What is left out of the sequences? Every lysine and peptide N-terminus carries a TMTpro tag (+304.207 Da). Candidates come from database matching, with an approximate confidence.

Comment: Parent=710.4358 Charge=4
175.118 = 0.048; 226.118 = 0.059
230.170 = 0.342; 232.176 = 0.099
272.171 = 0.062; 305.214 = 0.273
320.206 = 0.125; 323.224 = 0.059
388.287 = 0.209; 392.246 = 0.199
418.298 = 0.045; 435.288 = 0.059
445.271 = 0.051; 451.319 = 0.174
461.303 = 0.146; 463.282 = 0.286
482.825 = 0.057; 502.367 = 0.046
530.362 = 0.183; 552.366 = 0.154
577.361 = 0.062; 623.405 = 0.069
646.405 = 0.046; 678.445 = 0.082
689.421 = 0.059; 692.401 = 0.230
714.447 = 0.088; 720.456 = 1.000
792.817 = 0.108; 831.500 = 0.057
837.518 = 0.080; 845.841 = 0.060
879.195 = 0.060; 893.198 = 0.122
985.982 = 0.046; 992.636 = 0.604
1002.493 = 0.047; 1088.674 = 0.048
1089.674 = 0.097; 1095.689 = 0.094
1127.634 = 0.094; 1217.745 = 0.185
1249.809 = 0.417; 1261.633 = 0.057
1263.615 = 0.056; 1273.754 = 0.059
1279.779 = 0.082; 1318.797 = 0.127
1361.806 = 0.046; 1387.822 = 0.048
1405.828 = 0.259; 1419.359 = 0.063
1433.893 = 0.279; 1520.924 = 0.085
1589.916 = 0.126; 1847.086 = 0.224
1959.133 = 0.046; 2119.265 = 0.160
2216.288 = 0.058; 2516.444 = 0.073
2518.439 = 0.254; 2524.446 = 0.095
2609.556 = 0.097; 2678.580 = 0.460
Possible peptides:
1. SAPKPQTSPSPKPATK, probability 0.99
PTMs: only the fixed ones
Molecular formula: C103[13C]28H220N24[15N]8O35
Theoretical neutral mass: 2837.7121 Da
Precursor error: +0.7 ppm
Explained intensity: 57%
Bonds covered: 11 of 15
Taxon: Mus musculus
Measured neutral mass: 2837.714 Da
Stretches of unproven order: P3-K4, P5-Q6, P9-S10, P11-K12
Interpreted peaks: 451.319 (y1), 552.366 (y2), 623.405 (y3), 720.456 (y4), 1249.809 (y6), 1433.893 (y8), 1520.924 (y9), 1847.086 (y12), 792.817 (y14+++), 392.246 (b1), 463.282 (b2), 992.636 (b4), 1217.745 (b6), 1318.797 (b7), 1405.828 (b8), 1589.916 (b10), 2119.265 (b12), 445.271 (b2-H2O), 1387.822 (b8-H2O), 435.288 (a2), 226.118 (internal-PQ), 502.367 (internal-PK-CO), 530.362 (internal-PK), 714.447 (internal-PSPK), 305.214 (tag ion)

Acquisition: The origin of the sample is Mus musculus. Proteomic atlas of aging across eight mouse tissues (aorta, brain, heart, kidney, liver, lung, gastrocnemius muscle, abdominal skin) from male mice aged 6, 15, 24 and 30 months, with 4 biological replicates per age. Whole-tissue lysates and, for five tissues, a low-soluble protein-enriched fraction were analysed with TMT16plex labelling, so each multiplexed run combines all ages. Conditions of this sample: strain: C57BL/6J; genotype: wild type; mixed in run: ages 6, 15, 24 and 30 months. Cleaved with trypsin. Tandem mass spectra were obtained on Orbitrap Fusion Lumos.